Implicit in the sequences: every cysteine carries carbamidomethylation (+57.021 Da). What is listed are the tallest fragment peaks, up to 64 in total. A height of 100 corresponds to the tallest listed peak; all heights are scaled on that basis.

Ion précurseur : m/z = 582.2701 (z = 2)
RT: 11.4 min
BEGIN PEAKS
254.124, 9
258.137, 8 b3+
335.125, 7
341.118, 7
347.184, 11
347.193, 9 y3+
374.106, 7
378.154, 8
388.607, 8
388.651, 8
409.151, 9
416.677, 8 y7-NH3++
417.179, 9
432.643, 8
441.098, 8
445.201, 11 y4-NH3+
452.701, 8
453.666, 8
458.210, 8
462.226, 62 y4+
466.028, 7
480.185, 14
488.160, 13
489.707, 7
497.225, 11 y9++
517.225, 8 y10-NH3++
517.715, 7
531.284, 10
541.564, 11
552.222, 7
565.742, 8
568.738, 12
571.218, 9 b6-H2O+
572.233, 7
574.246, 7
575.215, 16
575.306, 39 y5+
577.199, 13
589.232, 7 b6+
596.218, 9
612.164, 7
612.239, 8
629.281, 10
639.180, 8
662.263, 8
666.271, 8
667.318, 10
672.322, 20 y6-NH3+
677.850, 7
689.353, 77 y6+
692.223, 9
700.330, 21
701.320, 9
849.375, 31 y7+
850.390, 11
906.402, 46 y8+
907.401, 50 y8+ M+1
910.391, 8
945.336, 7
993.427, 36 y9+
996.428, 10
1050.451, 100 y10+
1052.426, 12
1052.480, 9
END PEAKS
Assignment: IGSGCNLDTAR
Match probability: 99%
PTMs: only the fixed ones | Chemical formula: C45H78N16O18S | Matched intensity: 55% | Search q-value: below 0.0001 | Peptide ends: one end was not made by the enzyme

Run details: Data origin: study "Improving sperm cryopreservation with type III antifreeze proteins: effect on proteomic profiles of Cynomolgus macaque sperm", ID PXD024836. The sample: organism: Macaca fascicularis; material: sperm. For digestion, trypsin was used. MS used: timsTOF Pro.